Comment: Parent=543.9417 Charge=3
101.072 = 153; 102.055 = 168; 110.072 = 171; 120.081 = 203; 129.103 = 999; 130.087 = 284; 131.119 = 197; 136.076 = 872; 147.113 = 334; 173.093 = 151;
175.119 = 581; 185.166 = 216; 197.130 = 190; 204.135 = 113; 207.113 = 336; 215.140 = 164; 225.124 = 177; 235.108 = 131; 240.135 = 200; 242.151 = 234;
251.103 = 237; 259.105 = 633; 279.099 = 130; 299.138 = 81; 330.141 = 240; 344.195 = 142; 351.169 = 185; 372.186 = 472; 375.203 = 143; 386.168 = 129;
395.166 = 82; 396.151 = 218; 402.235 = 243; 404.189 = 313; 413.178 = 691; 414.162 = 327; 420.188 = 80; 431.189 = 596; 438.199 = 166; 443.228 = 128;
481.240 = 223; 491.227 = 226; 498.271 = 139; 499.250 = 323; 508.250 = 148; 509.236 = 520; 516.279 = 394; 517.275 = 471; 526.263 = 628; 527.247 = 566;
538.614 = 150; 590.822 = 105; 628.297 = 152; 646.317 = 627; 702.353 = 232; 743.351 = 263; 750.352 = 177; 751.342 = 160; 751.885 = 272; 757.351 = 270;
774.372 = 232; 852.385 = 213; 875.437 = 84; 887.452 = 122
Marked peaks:
175.119: y1 +R
404.189: y3 +ND
517.275: y4 +L
646.317: y5 +E
774.372: y6 +Q
887.452: y7 +L
242.151: b2 +LQ
743.351: b6
372.186: b6(2+)
628.297: y5-H2O
757.351: y6-NH3
750.352: y12-NH3(2+)
225.124: b2-NH3
101.072: Q immonium
102.055: E immonium
Proposed peptide: LQEKEDLQELNDR
Estimated confidence: secure, 99%
Other contenders: n/a
Modifications: none; Molecular formula: C67H112N20O27; Precursor mass error: +1.6 ppm; Share of listed intensity explained: 25%; Backbone bonds with an ion: 7 of 12; Protein match: Prelamin-A/C (LMNA, P02545); Residues: 29-41; Protein's organism: Homo sapiens; Neutral mass: 1628.803 Da; Order not shown by the fragments: L1-Q2, E3-D6, N11-D12

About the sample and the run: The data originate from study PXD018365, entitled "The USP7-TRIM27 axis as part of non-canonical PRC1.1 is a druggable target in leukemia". Material from Homo sapiens was analysed. Sample details: strain: K562; genotype: expressing GFP-RING1B; treatment: vehicle (DMSO); extract: GFP-Trap pull-down. Proteins were digested with trypsin. Recorded with HCD fragmentation (instrument: Q Exactive).